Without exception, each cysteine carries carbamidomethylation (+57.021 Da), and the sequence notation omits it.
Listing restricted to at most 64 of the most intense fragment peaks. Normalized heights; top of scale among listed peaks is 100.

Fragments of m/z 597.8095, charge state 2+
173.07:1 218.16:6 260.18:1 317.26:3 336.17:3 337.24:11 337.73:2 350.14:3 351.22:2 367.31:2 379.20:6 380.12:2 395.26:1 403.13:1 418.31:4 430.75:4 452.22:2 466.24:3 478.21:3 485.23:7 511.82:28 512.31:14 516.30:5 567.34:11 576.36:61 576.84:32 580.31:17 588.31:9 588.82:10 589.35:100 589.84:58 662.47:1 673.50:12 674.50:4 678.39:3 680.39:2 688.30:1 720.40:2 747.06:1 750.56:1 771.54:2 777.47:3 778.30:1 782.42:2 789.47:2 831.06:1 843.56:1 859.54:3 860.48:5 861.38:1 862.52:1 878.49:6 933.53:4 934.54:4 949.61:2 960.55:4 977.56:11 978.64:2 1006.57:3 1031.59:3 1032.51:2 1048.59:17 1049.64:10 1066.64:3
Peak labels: y2 (218.16); y3 (317.26); y4 (418.31); y6 (673.50); y6 2+ (337.24); y8 (859.54); y9 2+ (511.82); b2 (336.17); b5 (678.39); b6 (777.47); b7 (878.49); b8 (977.56); b9 (1048.59); y7-NH3 (771.54); b7-H2O (860.48); b8-NH3 (960.55); b9-NH3 (1031.59); a3 (379.20); prec-H2O 2+ (588.82); y6 isotope (674.50); b6 isotope (778.30); b8 isotope (978.64); b9-NH3 isotope (1032.51); b9 isotope (1049.64)
Possible identities:
1. (carb)-EYADRVTVAK: 0.90
Modifications: carbamylation on the N-terminus; Molecular formula: C51H83N15O18; Theoretical neutral mass: 1193.6041 Da; Cleavages seen: 8 of 9; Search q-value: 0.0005; Protein: Thioredoxin (BAE27_12765, A0A1E7YK87); Protein positions: 49-58; Organism: Acidithiobacillus caldus; Measured neutral mass: 1193.604 Da; Order not shown by the fragments: A3-D4

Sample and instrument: Sample source (organism): Acidithiobacillus caldus. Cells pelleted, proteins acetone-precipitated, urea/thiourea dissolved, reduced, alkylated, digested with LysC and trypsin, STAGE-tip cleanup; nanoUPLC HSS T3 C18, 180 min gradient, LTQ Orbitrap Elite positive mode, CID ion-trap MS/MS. Digestion protease: trypsin. The spectra were recorded on LTQ Orbitrap Elite. Low-resolution MS/MS; allow 0.5 m/z on fragment masses.